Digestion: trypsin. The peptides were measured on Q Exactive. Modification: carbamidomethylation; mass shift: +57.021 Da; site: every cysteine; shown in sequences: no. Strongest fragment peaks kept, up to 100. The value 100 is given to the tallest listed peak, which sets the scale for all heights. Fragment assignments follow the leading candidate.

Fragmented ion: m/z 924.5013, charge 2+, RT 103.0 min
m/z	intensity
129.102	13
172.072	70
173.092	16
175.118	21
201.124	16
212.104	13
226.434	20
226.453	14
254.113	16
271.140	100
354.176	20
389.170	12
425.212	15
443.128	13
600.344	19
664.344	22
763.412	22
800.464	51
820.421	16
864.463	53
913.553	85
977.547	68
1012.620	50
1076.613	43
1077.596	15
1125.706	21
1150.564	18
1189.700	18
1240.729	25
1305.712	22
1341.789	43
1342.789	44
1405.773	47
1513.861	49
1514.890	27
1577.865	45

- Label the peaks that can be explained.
  175.12	y1 +R
664.34	y5
763.41	y6 +V
864.46	y7 +T
977.55	y8 +L
1076.61	y9 +V
1189.70	y10 +L
1405.77	y12 +TD
1577.87	y14 +TA
172.07	b2 +NG
271.14	b3 +V
600.34	y5-CH4SO
800.46	y7-CH4SO
913.55	y8-CH4SO
1012.62	y9-CH4SO
1125.71	y10-CH4SO
1240.73	y11-CH4SO
1513.86	y14-CH4SO
254.11	b3-NH3
354.18	b4-H2O
425.21	b5-H2O
173.09	int. TA
201.12	int. VT
389.17	int. TATD

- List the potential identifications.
  NGVTATDLVLTVTQM(+15.99)LR
Assignment confidence: confident
Other candidates: -

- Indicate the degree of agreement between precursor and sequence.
  The calculated m/z comes out at 924.4984, for an error of +3.1 ppm.

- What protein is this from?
  Aconitate hydratase (LOC101254008, A0A3Q7HBK4), residues 354 to 370.

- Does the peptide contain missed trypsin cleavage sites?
  No site was missed.